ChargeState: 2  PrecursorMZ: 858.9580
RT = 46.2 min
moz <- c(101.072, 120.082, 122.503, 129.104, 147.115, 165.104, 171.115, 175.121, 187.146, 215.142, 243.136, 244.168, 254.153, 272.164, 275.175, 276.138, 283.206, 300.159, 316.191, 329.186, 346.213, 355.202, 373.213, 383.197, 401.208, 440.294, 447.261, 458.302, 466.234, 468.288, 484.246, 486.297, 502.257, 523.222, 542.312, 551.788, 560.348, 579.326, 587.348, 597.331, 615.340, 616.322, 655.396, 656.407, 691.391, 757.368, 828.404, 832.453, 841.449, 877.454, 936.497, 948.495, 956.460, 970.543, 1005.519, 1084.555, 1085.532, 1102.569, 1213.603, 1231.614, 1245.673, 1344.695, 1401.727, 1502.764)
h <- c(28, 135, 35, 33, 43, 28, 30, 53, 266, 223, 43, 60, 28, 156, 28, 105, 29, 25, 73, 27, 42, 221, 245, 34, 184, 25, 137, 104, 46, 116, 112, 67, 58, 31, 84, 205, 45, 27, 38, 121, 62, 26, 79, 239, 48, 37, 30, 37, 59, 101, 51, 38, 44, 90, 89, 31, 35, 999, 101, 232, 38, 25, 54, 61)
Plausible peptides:
#1 TITGIEPGAGEMITAQK (99%)
Calculated monoisotopic mass: 1715.8764 Da
Precursor error: +14.6 ppm
Protein's organism: Leuconostoc gelidum
Order not shown by the fragments: T1-I2, G10-E11
Fragment ions:
101.072 immonium Q
129.104 y1-H2O
147.115 y1
171.115 int GI
187.146 a2
215.142 b2
243.136 int IE
254.153 int ITG-H2O
272.164 int ITG
275.175 y2
300.159 int GIE
316.191 b3
329.186 y3-NH3
346.213 y3
355.202 b4-H2O
373.213 b4
401.208 int TGIE
447.261 y4
458.302 a5
466.234 y9-NH3++
468.288 b5-H2O
486.297 b5
551.788 y11++
560.348 y5
587.348 a6
597.331 b6-H2O
615.340 b6
691.391 y6
877.454 y8
948.495 y9
1005.519 y10
1084.555 y11-H2O
1102.569 y11
1213.603 y12-H2O
1231.614 y12
1344.695 y13
1401.727 y14
1502.764 y15

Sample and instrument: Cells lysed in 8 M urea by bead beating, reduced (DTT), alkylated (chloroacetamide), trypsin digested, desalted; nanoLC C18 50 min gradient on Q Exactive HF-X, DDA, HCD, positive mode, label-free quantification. Protein digestion was performed with trypsin. Run on Q Exactive HF-X, fragmented with HCD.